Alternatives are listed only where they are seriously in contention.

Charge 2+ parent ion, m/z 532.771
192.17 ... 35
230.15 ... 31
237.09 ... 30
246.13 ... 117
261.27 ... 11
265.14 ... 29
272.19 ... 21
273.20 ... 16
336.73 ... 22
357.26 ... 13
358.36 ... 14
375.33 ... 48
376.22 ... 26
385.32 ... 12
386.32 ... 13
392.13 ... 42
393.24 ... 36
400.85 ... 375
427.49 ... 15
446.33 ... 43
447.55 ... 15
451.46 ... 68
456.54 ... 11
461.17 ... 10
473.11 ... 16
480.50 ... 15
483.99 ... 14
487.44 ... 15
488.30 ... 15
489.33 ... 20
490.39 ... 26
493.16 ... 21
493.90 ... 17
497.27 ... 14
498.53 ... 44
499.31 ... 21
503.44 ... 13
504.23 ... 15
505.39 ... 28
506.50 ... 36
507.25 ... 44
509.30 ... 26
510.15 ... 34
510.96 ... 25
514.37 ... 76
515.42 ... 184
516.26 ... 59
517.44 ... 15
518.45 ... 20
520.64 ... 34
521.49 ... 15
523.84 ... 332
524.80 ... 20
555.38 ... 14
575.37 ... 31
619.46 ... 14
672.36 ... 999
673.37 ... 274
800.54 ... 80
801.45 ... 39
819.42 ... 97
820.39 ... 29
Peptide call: YTKPEAEAR
Posterior probability: 99%
Competing matches: n/a
Share of listed intensity explained: 58% | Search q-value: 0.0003 | Observed mass: 1063.527 Da
Fragment annotation:
237.09 a2
246.13 y2
265.14 b2
393.24 b3
400.85 y7++
446.33 y4
490.39 b4
523.84 precursor-H2O++
575.37 y5
672.36 y6
800.54 y7
819.42 b7
820.39 b7 iso1

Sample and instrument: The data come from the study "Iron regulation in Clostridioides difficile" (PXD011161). Organism of origin: Clostridioides difficile 050-P50-2011. The study examines how Clostridioides difficile adapts to iron limitation and what role the ferric uptake regulator Fur plays, using transcriptomics, proteomics and metabolomics. Wild type and a fur mutant were grown in minimal medium with low (0.2 µM) or high (15 µM) iron and harvested in exponential phase. Sample conditions: material: cells (cytoplasmic proteome); genotype: wild type; treatment: high iron; dose: 15 µM iron; time: exponential growth phase; medium: Clostridium difficile minimal medium (CDMM). The peptides come from proteins digested with trypsin. Setup: LTQ Orbitrap Elite, CID. Fragments were measured at unit resolution, so match them within 0.5 m/z.